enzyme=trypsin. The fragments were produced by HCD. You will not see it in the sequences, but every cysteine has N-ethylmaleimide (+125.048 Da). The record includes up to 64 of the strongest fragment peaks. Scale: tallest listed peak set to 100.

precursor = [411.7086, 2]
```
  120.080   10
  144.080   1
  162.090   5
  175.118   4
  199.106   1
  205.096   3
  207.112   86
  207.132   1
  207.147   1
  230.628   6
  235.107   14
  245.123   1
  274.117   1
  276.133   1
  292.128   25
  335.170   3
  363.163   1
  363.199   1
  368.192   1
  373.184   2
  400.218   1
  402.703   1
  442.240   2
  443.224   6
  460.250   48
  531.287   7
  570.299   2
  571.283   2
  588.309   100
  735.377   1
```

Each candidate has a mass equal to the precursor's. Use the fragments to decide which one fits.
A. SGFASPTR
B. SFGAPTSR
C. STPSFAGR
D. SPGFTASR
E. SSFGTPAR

Candidate B: SFGAPTSR.

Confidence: 0.99
Ions assigned: 175.118 = y1; 363.199 = y3; 460.250 = y4; 230.628 = y4^2; 531.287 = y5; 588.309 = y6; 735.377 = y7; 368.192 = y7^2; 235.107 = b2; 292.128 = b3; 363.163 = b4; 245.123 = y2-NH3; 442.240 = y4-H2O; 443.224 = y4-NH3; 570.299 = y6-H2O; 571.283 = y6-NH3; 274.117 = b3-H2O; 207.112 = a2; 335.170 = a4; 402.703 = parent-H2O^2; 199.106 = int(PT); 205.096 = int(FG); 276.133 = int(FGA); 373.184 = int(FGAP); 120.080 = immonium F